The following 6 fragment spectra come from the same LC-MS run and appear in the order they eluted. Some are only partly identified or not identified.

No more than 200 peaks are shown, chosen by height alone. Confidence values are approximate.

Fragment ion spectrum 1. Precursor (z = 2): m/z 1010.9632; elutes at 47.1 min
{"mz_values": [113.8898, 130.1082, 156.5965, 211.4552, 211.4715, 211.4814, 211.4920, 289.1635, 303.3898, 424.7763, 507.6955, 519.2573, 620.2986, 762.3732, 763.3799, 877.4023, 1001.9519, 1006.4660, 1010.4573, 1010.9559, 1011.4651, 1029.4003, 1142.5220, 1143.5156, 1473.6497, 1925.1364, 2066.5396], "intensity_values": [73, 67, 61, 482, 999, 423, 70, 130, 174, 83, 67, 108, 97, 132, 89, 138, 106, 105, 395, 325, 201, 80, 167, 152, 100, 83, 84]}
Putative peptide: no peptide assigned
Neutral mass: 2019.912 Da
Seems to contain ions of: ATSSSLDSQHQDAATTEGGR (2+, m/z 1009.96): 289.1635 y(3), 620.2986 y(6), 762.3732 y(8), 877.4023 y(9), 1142.5220 y(11)

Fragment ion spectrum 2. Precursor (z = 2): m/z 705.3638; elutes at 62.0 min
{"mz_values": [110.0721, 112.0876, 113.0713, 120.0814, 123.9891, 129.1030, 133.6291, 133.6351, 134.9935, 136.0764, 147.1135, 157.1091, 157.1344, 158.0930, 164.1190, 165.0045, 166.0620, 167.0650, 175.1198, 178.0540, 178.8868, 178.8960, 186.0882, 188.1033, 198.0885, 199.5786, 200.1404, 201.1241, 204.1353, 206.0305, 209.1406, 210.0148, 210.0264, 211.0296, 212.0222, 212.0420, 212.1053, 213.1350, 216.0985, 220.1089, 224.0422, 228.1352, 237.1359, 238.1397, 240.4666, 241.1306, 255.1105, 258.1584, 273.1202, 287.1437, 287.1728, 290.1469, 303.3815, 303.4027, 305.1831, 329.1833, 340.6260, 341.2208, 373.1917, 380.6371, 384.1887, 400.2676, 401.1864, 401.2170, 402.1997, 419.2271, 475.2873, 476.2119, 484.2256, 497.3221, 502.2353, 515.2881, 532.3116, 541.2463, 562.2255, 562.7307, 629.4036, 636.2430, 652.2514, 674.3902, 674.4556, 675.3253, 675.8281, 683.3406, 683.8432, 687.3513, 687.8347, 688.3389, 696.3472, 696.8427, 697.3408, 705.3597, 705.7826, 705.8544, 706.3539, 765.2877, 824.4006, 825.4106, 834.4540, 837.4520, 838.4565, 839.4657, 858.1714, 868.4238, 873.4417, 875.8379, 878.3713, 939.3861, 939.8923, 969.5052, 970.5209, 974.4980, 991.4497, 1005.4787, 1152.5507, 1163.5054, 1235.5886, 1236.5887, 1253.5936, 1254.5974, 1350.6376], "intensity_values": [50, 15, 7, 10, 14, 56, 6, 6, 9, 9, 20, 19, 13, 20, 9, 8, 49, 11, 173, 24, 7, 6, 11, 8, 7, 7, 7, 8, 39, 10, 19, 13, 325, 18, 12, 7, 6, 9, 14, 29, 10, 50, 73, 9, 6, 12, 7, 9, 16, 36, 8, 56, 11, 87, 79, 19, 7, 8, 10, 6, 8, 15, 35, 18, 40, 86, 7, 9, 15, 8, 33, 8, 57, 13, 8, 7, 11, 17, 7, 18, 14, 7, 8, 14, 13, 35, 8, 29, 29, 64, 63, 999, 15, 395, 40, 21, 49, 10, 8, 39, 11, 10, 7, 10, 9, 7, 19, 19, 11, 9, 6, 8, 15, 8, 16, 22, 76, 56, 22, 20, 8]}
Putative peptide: unassigned
Neutral mass: 1408.713 Da
Seems to contain ions of: VHKEC(cam)C(cam)HGDLLEC(cam)ADDR (3+, m/z 705.30): 175.1198 y(1), 237.1359 b(2), 290.1469 y(2), 476.2119 y(4), 636.2430 y(5), 765.2877 y(6), 878.3713 y(7), 991.4497 y(8), 1163.5054 y(10)

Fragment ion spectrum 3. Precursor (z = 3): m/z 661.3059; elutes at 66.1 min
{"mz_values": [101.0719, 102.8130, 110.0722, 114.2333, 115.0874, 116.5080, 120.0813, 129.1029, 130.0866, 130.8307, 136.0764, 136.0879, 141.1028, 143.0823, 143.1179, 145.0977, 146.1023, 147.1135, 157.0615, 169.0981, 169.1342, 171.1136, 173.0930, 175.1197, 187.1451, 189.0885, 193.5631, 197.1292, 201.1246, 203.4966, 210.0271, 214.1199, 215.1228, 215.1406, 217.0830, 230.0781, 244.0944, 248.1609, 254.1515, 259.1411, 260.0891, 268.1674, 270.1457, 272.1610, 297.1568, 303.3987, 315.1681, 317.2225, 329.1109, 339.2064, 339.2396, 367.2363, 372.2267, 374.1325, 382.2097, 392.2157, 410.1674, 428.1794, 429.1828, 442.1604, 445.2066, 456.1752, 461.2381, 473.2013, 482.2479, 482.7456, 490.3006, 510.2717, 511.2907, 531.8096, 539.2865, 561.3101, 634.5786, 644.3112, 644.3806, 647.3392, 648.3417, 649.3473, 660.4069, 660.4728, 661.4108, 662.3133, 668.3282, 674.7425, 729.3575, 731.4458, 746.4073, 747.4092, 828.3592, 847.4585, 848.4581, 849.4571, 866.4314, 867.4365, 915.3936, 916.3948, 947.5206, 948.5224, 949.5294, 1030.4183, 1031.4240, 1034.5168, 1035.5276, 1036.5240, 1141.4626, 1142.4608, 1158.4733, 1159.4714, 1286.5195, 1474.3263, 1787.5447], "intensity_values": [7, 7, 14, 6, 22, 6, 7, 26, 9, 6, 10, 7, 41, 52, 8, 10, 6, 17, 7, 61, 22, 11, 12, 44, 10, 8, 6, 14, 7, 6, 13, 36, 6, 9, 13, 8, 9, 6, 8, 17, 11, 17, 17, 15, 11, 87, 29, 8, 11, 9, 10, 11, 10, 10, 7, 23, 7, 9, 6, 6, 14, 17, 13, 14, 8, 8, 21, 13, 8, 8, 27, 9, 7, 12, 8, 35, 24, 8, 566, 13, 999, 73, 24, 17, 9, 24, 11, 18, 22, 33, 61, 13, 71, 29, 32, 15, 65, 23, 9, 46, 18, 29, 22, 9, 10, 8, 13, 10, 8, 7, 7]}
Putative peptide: none found
Neutral mass: 1980.896 Da
Seems to contain ions of: SGDNVTVSVENAK (2+, m/z 660.33): 147.1135 y(1), 260.0891 b(3), 374.1325 b(4), 461.2381 y(4), 473.2013 b(5), 647.3392 y(6), 746.4073 y(7)

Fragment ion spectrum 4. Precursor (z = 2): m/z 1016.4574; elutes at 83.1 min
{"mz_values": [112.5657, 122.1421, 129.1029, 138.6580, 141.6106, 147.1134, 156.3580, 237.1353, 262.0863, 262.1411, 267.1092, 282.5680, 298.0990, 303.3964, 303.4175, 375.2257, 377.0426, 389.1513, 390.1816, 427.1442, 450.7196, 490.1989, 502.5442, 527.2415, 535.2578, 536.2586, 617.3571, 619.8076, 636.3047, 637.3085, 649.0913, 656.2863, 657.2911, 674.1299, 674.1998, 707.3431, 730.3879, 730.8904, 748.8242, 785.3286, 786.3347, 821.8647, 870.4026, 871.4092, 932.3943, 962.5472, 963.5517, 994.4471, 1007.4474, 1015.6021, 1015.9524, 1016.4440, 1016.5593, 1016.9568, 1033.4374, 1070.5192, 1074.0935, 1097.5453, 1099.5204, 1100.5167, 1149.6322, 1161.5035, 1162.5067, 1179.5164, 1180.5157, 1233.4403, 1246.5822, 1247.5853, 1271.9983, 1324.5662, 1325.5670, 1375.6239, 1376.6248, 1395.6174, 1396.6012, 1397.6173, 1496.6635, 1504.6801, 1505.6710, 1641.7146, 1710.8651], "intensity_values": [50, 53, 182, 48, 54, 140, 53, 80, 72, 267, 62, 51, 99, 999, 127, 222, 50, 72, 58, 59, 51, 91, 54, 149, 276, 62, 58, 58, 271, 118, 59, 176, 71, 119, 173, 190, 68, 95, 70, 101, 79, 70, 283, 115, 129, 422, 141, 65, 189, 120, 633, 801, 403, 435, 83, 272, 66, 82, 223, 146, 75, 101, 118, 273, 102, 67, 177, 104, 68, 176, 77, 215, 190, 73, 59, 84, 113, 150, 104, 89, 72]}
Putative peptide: no confident match
Neutral mass: 2030.900 Da

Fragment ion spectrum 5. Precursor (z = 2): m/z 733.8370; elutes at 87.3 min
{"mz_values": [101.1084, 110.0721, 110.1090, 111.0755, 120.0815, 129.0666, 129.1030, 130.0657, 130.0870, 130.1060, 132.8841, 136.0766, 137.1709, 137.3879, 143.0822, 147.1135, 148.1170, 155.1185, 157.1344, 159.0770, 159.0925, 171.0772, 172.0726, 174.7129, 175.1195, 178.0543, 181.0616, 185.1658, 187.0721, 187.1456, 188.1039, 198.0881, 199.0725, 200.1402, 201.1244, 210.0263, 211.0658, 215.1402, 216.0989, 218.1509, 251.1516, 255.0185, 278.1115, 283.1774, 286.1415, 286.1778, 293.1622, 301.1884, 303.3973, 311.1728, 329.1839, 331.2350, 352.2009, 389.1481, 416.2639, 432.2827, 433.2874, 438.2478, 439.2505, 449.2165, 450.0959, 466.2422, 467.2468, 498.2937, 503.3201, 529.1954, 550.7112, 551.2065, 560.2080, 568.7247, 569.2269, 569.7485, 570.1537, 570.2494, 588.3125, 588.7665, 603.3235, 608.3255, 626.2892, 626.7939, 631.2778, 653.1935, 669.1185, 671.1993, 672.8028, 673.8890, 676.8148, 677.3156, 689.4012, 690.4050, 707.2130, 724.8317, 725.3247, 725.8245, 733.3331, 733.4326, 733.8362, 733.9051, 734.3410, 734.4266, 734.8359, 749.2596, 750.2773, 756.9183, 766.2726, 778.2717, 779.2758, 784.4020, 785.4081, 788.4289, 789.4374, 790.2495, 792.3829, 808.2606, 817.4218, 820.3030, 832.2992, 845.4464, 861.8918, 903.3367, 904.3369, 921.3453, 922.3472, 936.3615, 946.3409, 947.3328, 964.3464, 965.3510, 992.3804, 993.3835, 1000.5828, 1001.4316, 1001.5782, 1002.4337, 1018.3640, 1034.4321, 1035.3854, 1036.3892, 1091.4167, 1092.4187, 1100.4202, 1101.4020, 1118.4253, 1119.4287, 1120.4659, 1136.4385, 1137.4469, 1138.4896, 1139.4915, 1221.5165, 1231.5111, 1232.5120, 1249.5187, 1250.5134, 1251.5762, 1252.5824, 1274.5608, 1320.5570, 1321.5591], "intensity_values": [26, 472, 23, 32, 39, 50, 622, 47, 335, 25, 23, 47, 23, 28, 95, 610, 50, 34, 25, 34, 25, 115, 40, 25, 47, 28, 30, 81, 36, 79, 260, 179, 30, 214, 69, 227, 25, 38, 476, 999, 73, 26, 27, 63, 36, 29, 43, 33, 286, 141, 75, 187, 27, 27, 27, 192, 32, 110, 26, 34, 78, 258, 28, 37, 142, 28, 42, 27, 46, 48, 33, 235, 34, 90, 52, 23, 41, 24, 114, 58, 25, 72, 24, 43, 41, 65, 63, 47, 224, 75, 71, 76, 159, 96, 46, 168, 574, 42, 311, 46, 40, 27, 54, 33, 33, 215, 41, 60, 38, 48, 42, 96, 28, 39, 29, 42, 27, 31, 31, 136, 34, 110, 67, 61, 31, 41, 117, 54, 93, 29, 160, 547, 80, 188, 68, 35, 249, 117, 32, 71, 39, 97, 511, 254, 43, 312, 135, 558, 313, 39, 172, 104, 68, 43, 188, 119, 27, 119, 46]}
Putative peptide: unassigned
Neutral mass: 1465.659 Da

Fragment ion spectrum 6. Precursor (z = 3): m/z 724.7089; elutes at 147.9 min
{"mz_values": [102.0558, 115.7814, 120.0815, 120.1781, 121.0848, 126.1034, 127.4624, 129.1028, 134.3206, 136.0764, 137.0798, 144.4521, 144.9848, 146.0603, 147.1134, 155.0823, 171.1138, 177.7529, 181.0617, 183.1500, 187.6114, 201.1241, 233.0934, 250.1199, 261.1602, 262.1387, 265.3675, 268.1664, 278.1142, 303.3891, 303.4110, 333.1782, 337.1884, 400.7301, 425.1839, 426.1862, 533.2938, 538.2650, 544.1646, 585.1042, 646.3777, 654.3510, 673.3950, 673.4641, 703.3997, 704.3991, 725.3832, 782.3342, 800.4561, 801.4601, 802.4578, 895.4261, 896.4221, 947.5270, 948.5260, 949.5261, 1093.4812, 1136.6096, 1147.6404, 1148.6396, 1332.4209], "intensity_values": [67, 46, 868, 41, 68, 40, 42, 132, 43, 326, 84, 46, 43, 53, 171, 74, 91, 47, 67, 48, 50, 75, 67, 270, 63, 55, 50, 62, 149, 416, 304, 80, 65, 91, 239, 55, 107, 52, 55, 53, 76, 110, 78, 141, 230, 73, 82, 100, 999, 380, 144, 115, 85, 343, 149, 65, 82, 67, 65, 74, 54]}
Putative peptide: none found
Neutral mass: 2171.105 Da

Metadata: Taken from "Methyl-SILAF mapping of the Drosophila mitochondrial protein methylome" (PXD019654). Organism(s): Drosophila melanogaster. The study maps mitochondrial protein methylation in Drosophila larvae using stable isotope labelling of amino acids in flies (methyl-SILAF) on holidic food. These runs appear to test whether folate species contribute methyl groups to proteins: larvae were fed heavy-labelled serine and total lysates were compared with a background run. Protein digestion was performed with trypsin. Fragmentation was carried out by HCD.